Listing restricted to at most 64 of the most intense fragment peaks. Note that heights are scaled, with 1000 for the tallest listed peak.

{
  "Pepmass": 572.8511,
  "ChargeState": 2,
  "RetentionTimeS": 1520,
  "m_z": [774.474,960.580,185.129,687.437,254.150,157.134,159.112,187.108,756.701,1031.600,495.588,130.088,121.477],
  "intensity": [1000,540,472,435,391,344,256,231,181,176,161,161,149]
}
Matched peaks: 687.437 is y7, 774.474 is y8 +S, 960.580 is y10 +SV, 1031.600 is y11 +A, 185.129 is b2 +LA, 130.088 is y1-NH3, 254.150 is b3-H2O, 157.134 is a2, 159.112 is internal-SV-CO, 187.108 is internal-SV
Ranked matches:
- LASVSGISAIVK	strong, 90%
Modifications: none; Formula: C51H93N13O16; Calculated mass: 1143.6863 Da; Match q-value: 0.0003; Protein match: Valine--tRNA ligase (valS, A0A4P9C404); Position in protein: 779-790; Taxon: Eubacterium maltosivorans; Precursor neutral mass: 1143.688 Da; Order not fixed by the main ion series: S3-V4, G6-K12

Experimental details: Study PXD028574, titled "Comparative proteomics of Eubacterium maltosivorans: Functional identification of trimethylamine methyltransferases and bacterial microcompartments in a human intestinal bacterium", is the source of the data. This one is from Eubacterium maltosivorans. Cell pellets were sonicated, reduced (DTT), denatured (urea), alkylated (acrylamide), cleaned up by PAC on speedbeads, trypsin-digested overnight; peptides analysed by nanoLC-MS/MS on an Orbitrap Exploris 480. Sample conditions: material: cells; medium: basal medium with 2.5 g/L peptone and 2.5 g/L yeast extract; treatment: carnitine; dose: 20 mM; time: late exponential phase. Digestion protease: trypsin. Note that the data were acquired on Orbitrap Exploris 480 with HCD fragmentation.